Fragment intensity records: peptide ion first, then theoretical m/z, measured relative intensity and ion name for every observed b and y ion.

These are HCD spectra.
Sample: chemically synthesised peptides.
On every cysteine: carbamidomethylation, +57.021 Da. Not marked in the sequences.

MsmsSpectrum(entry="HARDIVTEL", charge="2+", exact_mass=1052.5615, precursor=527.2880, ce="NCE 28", Mz=[132.102, 240.619, 297.161, 346.696, 362.192, 397.219, 461.741, 480.231, 593.315, 692.384, 793.432, 916.510, 922.474], rel=[42, 11, 13, 42, 18, 52, 100, 8, 12, 54, 39, 17, 50], ion=["y1", "b4++", "b5++", "b6++", "y3", "b7++", "b8++", "b4", "b5", "b6", "b7", "y8", "b8"])

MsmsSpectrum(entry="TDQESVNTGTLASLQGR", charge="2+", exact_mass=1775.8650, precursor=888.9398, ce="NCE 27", Mz=[175.119, 217.082, 232.140, 345.140, 360.199, 473.283, 474.183, 560.315, 561.215, 631.352, 660.284, 744.436, 774.326, 780.902, 845.484, 875.374, 902.505, 932.396, 1003.553, 1033.443, 1117.596, 1146.527, 1216.664, 1303.696, 1432.739], rel=[4, 7, 19, 24, 19, 13, 20, 35, 11, 34, 9, 21, 4, 6, 13, 7, 56, 1, 39, 2, 100, 1, 25, 41, 16], ion=["y1", "b2", "y2", "b3", "y3", "y4", "b4", "y5", "b5", "y6", "b6", "y7", "b7", "y15++", "y8", "b8", "y9", "b9", "y10", "b10", "y11", "b11", "y12", "y13", "y14"])

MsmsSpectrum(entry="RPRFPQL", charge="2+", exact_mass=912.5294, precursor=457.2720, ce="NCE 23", Mz=[132.102, 254.161, 279.169, 327.695, 357.213, 379.221, 391.725, 410.262, 504.282, 557.331, 654.383, 660.383, 757.436], rel=[44, 24, 12, 32, 52, 5, 74, 17, 22, 23, 6, 23, 100], ion=["y1", "b2", "b4++", "b5++", "y3", "y6++", "b6++", "b3", "y4", "b4", "b5", "y5", "y6"])

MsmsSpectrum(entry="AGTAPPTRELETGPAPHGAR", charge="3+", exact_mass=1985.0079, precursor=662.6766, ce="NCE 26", Mz=[129.066, 175.119, 230.114, 246.156, 269.148, 301.151, 303.178, 353.193, 381.704, 398.203, 432.228, 440.236, 441.227, 496.749, 497.769, 537.289, 553.291, 562.291, 608.326, 612.815, 641.325, 689.852, 695.863, 705.379, 725.370, 746.387, 762.401, 794.913, 842.426, 843.440, 863.448, 870.937, 878.958, 881.448, 906.455, 929.482, 957.993, 992.491, 994.532, 1105.575, 1123.574, 1224.622, 1281.643, 1449.733], rel=[1, 1, 10, 1, 6, 9, 2, 9, 7, 1, 9, 1, 1, 1, 1, 12, 3, 4, 2, 2, 4, 1, 1, 14, 1, 1, 7, 13, 1, 100, 6, 1, 7, 1, 1, 2, 1, 2, 1, 1, 4, 2, 3, 1], ion=["b2", "y1", "b3", "y2", "y5++", "b4", "y3", "y7++", "y8++", "b5", "y9++", "y4", "b9++", "y10++", "b10++", "y5", "y11++", "b11++", "y6", "b12++", "b13++", "b14++", "y13++", "y7", "b15++", "y14++", "y8", "y15++", "b17++", "y16++", "y9", "b18++", "y17++", "b9", "b19++", "y18++", "y19++", "y10", "b10", "y11", "b11", "b12", "b13", "b15"])

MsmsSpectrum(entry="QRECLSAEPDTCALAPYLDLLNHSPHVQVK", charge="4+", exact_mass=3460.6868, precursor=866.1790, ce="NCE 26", Mz=[147.113, 246.181, 387.682, 487.722, 587.321, 636.365, 644.285, 687.324, 759.400, 759.819, 774.356, 797.742, 816.361, 830.093, 845.393, 880.478, 915.997, 931.511, 972.539, 974.436, 1008.057, 1088.073, 1138.596, 1196.110, 1244.636], rel=[7, 4, 4, 8, 14, 5, 6, 8, 7, 17, 20, 10, 11, 37, 30, 100, 46, 8, 42, 73, 22, 12, 8, 11, 14], ion=["y1", "y2", "b6++", "b8++", "y15+++", "y11++", "b11++", "b5", "y20+++", "b13++", "b6", "y21+++", "b14++", "y22+++", "b7", "y15++", "y16++", "y8", "y17++", "b8", "y18++", "y19++", "y20++", "y21++", "y22++"])

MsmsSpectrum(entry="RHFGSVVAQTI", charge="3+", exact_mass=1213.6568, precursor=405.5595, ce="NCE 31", Mz=[132.102, 147.587, 221.121, 233.150, 249.632, 293.148, 294.167, 342.682, 392.217, 427.735, 441.236, 498.257, 531.314, 585.289, 684.358, 783.426, 854.463], rel=[41, 4, 3, 23, 8, 16, 20, 35, 25, 8, 2, 4, 3, 33, 100, 34, 24], ion=["y1", "b2++", "b3++", "y2", "b4++", "b5++", "b2", "b6++", "b7++", "b8++", "b3", "b4", "y5", "b5", "b6", "b7", "b8"])

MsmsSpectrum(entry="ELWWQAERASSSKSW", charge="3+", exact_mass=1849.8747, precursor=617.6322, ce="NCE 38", Mz=[205.097, 243.134, 292.129, 341.164, 420.224, 429.213, 454.733, 507.256, 519.254, 554.773, 585.788, 594.288, 618.802, 629.304, 681.320, 711.842, 752.357, 804.881, 908.458, 1037.501, 1108.538, 1236.597, 1422.676], rel=[100, 22, 96, 1, 12, 10, 4, 4, 4, 18, 3, 5, 22, 1, 3, 17, 2, 3, 3, 6, 19, 16, 4], ion=["y1", "b2", "y2", "y6++", "y3", "b3", "y8++", "y4", "y9++", "y10++", "b9++", "y5", "y11++", "b10++", "y6", "y12++", "y7", "y13++", "y8", "y9", "y10", "y11", "y12"])

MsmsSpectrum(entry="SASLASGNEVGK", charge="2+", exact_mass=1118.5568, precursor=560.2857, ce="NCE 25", Mz=[147.113, 159.076, 204.134, 246.108, 303.203, 359.193, 381.193, 430.230, 437.735, 481.251, 517.262, 546.288, 574.283, 603.310, 688.326, 690.342, 761.379, 874.463, 916.437, 961.495], rel=[7, 26, 18, 26, 6, 12, 4, 14, 5, 20, 5, 8, 3, 30, 4, 85, 100, 13, 5, 24], ion=["y1", "b2", "y2", "b3", "y3", "b4", "y8++", "b5", "y9++", "y10++", "b6", "y5", "b7", "y6", "b8", "y7", "y8", "y9", "b10", "y10"])

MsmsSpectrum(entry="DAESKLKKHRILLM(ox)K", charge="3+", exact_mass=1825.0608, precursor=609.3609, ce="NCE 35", Mz=[147.113, 187.071, 294.148, 316.114, 403.146, 407.232, 463.784, 527.831, 591.879, 644.325, 648.421, 712.468, 755.984, 766.967, 820.506, 840.485, 926.560], rel=[100, 62, 18, 24, 6, 5, 10, 9, 21, 35, 19, 10, 32, 23, 14, 6, 6], ion=["y1", "b2", "y2", "b3", "b4", "y3", "y7++", "y8++", "y9++", "b6", "y10++", "y11++", "y12++", "b13++", "y13++", "b14++", "y7"])

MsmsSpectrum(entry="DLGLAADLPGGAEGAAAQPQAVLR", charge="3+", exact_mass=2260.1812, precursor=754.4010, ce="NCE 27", Mz=[175.119, 229.118, 286.140, 288.203, 342.214, 387.271, 399.224, 406.243, 458.309, 470.261, 541.298, 541.309, 656.325, 683.420, 746.897, 769.409, 803.439, 811.478, 882.516, 923.483, 931.990, 953.553, 980.505, 1017.042, 1051.542, 1081.611, 1180.584, 1210.654, 1237.606, 1308.643], rel=[9, 15, 36, 6, 24, 4, 15, 2, 4, 14, 11, 11, 11, 100, 49, 24, 8, 25, 30, 11, 3, 25, 4, 8, 6, 8, 4, 5, 4, 7], ion=["y1", "b2", "b3", "y2", "y6++", "y3", "b4", "y7++", "y4", "b5", "b6", "y11++", "b7", "y6", "y16++", "b8", "y17++", "y7", "y8", "b10", "y20++", "y9", "b11", "y22++", "b12", "y11", "b13", "y12", "b14", "b15"])

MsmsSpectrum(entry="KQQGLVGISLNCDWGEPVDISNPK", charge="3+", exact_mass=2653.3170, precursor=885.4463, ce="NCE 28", Mz=[147.113, 244.166, 257.161, 358.208, 385.219, 435.240, 445.241, 555.325, 558.325, 621.312, 649.848, 654.393, 673.352, 707.361, 711.415, 772.420, 800.401, 815.862, 824.499, 828.912, 869.473, 911.531, 998.515, 1024.615, 1055.537, 1138.658, 1241.616, 1356.643, 1413.715, 1516.674, 1785.859], rel=[3, 15, 3, 7, 3, 34, 18, 11, 9, 4, 4, 25, 18, 2, 6, 6, 5, 2, 29, 4, 100, 13, 13, 10, 55, 7, 12, 6, 13, 4, 3], ion=["y1", "y2", "b2", "y3", "b3", "y8++", "y4", "b5", "y5", "y11++", "b12++", "b6", "y6", "b13++", "b7", "y7", "b14++", "y14++", "b8", "b15++", "y8", "b9", "y9", "b10", "y10", "b11", "y11", "y12", "b13", "y13", "b16"])